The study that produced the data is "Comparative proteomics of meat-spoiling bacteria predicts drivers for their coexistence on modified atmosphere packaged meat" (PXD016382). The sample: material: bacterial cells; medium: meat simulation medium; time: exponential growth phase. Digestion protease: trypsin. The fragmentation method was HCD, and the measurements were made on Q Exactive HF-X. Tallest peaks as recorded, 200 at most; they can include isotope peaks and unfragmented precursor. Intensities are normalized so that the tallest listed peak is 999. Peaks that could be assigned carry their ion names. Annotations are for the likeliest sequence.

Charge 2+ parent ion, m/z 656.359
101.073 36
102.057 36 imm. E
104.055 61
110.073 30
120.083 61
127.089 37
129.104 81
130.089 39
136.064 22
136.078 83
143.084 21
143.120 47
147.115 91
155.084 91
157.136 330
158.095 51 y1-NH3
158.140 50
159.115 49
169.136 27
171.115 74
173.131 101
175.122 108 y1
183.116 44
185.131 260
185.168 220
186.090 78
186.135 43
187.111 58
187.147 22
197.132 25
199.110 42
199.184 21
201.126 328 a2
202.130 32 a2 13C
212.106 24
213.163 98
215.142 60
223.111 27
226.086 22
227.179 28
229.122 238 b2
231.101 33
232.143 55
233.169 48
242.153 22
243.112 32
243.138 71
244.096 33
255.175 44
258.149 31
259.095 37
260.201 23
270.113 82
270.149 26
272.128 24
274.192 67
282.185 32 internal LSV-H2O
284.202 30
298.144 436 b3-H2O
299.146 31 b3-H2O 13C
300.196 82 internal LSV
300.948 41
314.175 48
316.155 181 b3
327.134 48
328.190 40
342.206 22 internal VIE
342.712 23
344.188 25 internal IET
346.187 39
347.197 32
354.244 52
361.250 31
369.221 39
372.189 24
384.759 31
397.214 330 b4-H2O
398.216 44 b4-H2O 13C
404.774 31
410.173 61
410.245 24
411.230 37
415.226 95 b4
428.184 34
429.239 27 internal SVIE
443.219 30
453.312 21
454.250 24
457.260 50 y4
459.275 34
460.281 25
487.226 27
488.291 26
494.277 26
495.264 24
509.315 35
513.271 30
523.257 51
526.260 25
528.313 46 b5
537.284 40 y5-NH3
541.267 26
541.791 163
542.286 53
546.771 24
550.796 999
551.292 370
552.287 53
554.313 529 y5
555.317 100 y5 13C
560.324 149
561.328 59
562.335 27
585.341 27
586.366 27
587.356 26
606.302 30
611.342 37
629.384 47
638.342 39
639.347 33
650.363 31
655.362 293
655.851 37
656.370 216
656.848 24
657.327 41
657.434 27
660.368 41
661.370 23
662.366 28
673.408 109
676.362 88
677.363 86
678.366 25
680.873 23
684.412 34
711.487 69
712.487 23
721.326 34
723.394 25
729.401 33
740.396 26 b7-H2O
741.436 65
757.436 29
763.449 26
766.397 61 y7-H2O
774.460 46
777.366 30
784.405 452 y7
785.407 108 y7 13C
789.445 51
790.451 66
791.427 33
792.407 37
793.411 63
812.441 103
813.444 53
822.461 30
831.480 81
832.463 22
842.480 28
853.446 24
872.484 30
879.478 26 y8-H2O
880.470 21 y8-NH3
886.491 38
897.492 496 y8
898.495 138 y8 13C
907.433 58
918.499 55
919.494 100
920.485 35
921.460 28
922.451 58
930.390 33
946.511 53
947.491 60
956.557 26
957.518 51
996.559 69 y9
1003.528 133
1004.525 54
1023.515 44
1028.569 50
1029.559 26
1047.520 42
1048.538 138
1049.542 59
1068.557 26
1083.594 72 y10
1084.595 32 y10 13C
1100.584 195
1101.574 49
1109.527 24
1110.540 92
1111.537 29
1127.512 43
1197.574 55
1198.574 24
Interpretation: DLSVIETPPANR
Probability: 99%
Mods: none
Monoisotopic mass: 1310.6830 Da
Share of listed intensity explained: 30%
Backbone bonds with an ion: 7 of 11
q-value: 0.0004
Measured neutral mass: 1310.703 Da
Probable co-eluting peptide: LVPGDGTITINGR, charge 2, m/z 656.88; its peaks: b2 213.163, y2 232.143, y3 346.187, y4 459.275, y5 560.324, y6 673.408, y7 774.460, y8 831.480, y9 946.511, y10 1003.528, y11 1100.584